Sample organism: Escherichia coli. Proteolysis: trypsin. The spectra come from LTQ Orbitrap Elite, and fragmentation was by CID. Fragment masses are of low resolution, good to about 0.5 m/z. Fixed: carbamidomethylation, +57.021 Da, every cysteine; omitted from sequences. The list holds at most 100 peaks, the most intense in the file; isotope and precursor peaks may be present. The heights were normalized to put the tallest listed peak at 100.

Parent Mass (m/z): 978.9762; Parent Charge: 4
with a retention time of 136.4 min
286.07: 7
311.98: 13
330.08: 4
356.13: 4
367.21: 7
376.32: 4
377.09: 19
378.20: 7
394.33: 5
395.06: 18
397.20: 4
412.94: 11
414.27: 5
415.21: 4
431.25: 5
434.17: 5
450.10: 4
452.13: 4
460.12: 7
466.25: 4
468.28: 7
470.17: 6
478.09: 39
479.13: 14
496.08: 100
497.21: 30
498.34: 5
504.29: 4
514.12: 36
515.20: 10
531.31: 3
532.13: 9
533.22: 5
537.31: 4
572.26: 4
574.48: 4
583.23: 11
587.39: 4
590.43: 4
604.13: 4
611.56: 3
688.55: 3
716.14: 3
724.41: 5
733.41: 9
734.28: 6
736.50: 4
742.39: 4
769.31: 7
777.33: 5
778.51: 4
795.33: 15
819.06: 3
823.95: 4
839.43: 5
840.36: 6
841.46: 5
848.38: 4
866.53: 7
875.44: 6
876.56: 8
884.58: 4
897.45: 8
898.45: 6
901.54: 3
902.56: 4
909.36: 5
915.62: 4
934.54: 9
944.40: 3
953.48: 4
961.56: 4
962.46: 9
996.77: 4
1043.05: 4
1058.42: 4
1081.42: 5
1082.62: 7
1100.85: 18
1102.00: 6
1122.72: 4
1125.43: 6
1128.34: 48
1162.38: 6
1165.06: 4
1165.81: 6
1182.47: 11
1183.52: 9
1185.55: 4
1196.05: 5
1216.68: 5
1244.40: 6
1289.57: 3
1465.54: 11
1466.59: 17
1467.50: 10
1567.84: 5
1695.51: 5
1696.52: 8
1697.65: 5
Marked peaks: 909.36 y8 | 1125.43 y10 +SE | 1465.54 y13 +PGW | 733.41 y13 2+ | 1100.85 y19 2+ | 1165.06 y20 2+ +E | 1128.34 y30 3+ | 330.08 b3 +EVT | 431.25 b4 +T | 532.13 b5 +T | 742.39 b7 +PL | 884.58 b9 +AA | 962.46 b18 2+ | 311.98 b3-H2O | 514.12 b5-H2O | 795.33 b8-H2O | 515.20 b5-H2O 13C
Leading candidate: EVTTTPLAADDWKGVEPIYETMPGWSESTFGVKDR - 90%
Modified residues: none
Formula: C175H262N42O58S
Mass error: +4.9 ppm
Share of listed intensity explained: 25%
Backbone bonds with an ion: 11 of 34
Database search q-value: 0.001
Source protein: Adenylosuccinate synthetase (purA, P0A7D6)
Position in protein: 355-389
Residues the ladder does not order: E1-T3, P6-L7, D10-V15, P17-I18, Y19-M22, P23-W25, S26-E27, S28-R35